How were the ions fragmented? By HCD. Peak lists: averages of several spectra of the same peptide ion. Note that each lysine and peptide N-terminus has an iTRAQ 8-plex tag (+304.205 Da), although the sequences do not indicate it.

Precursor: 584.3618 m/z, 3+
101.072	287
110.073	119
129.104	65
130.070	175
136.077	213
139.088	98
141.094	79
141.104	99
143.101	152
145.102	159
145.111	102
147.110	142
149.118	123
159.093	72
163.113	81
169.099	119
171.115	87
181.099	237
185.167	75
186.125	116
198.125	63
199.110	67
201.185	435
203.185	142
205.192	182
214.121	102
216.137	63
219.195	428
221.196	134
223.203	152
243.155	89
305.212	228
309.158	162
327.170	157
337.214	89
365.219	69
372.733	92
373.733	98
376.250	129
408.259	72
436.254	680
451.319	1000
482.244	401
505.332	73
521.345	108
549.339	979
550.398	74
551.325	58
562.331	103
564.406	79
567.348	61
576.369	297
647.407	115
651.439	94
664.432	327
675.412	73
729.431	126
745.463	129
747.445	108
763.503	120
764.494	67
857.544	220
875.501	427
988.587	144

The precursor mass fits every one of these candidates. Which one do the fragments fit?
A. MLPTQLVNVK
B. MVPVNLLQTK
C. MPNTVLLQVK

A; MLPTQLVNVK.

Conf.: 99%
Interpreted peaks:
| m/z | ion |
|---|---|
| 451.319 | y1 |
| 549.339 | b2 |
| 436.254 | b1 |
| 875.501 | b5 |
| 664.432 | y3 |
| 101.072 | imm(Q) |
| 305.212 | intact tag |
| 309.158 | internal PTQ-H2O |
| 327.170 | internal PTQ |
| 988.587 | b6 |
| 729.431 | b4-H2O |
| 763.503 | y4 |
| 647.407 | y3-NH3 |
| 747.445 | b4 |
| 521.345 | a2 |
| 550.398 | y2 |
| 408.259 | a1 |
| 764.494 | y4 M+1 |